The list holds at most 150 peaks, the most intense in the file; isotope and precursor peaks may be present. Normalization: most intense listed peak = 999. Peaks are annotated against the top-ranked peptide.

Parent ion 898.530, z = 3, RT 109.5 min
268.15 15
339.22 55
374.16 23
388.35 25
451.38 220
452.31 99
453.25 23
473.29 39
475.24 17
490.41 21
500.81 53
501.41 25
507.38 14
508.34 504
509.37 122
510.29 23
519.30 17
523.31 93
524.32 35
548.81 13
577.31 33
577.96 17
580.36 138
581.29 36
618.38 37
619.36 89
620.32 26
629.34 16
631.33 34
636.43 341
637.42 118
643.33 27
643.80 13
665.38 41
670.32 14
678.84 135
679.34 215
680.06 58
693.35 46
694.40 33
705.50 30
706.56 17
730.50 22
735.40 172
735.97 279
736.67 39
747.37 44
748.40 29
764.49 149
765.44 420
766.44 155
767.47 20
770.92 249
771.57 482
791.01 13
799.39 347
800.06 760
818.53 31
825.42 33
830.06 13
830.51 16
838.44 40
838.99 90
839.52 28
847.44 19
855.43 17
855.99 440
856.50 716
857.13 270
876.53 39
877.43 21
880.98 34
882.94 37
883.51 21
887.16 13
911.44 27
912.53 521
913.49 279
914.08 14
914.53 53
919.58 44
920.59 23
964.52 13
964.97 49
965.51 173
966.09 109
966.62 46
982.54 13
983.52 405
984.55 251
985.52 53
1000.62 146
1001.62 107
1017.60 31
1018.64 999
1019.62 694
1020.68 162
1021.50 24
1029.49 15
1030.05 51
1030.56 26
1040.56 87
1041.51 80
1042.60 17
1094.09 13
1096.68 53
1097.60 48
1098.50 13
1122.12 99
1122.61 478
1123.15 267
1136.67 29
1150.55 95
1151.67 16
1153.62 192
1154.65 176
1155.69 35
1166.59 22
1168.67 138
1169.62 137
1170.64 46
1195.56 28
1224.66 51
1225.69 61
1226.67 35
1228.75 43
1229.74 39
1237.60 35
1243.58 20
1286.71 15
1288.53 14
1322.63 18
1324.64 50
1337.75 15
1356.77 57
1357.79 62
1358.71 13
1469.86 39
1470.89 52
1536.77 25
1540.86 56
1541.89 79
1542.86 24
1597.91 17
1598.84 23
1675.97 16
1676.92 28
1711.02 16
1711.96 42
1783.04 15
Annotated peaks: y1 = 451.38; y2 = 508.34; y3 = 636.43; y4 = 765.44; y5 = 912.53; y6 = 983.52; y7 = 1096.68; y8 = 1153.62; y8(2+) = 577.31; y9 = 1224.66; y10 = 1337.75; y14 = 1675.97; y14(2+) = 838.99; b4 = 705.50; b5 = 818.53; b6 = 919.58; b7 = 1018.64; b9 = 1228.75; b11 = 1356.77; b11(2+) = 679.34; b12 = 1469.86; b12(2+) = 735.40; b13 = 1540.86; b13(2+) = 770.92; b14(2+) = 799.39; b15 = 1711.02; b15(2+) = 856.50; b20(2+) = 1122.61; y3-H2O = 618.38; y3-NH3 = 619.36; y8-NH3 = 1136.67; b2-H2O = 501.41; b7-H2O = 1000.62; y6-H2O or b17(2+) = 965.51; y2+i = 509.37; y3-NH3+i = 620.32; y3+i = 637.42; b4+i = 706.56; y4+i = 766.44; y5+i = 913.49; b6+i = 920.59; y6+i = 984.55; b7-H2O+i = 1001.62; b7+i = 1019.62; y8+i = 1154.65; b9+i = 1229.74
Sequence: [TMTpro]-TLGELTVPLGALAGIAFEQGK[TMTpro], 0.99
Monoisotopic mass: 2692.5660 Da
Explained intensity: 58%
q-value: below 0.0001
Species: Streptomyces formicae
Measured neutral mass: 2692.568 Da
Stretches of unproven order: T1-E4, P8-L9, G10-A11

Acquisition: Material from Streptomyces formicae was analysed. The peptides come from proteins digested with trypsin. Fragmentation by CID; spectra measured on Orbitrap Eclipse. Fragment masses are of low resolution, good to about 0.5 m/z.